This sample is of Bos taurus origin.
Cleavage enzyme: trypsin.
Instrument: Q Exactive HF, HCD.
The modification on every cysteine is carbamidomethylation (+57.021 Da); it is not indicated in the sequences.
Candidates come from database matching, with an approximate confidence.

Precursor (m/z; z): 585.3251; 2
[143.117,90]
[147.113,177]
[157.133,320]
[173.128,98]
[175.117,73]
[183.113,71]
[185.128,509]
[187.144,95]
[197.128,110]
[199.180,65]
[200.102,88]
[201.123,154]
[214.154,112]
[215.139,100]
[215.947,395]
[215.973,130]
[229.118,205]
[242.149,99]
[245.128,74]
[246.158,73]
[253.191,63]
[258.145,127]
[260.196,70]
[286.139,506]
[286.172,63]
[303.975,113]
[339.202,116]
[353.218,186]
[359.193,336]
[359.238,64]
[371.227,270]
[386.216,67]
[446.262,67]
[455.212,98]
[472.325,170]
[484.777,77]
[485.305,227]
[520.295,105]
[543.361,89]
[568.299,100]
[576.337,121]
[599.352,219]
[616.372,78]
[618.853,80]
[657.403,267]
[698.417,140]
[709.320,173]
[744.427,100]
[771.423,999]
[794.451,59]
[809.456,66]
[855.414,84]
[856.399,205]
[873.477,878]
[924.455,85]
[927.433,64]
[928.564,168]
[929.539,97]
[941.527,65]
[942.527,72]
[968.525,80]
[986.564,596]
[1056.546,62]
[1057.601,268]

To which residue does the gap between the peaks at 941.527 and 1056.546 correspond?
The spacing comes out at 115.019. That corresponds to asparagine (N) with deamidation, residue mass 115.027.

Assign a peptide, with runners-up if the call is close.
IN[Deamidated]GIPVEELGK - 98%

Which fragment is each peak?
y7 771.42
b3 286.14
b2 229.12
y1 147.11
a2 201.12
a3 258.15
PVEEL internal 568.30
PVEE internal 455.21
y9 13C 942.53
y4 446.26
y7 2+ 386.22
y9 941.53
y10 1056.55

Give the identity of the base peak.
The peak at m/z 771.423 belongs to y7, i.e. the last 7 residues (PVEELGK), charge 1+.

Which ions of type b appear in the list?
b2 and b3.

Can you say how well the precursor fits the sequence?
From the calculated m/z, 585.3243, an error of +1.4 ppm follows.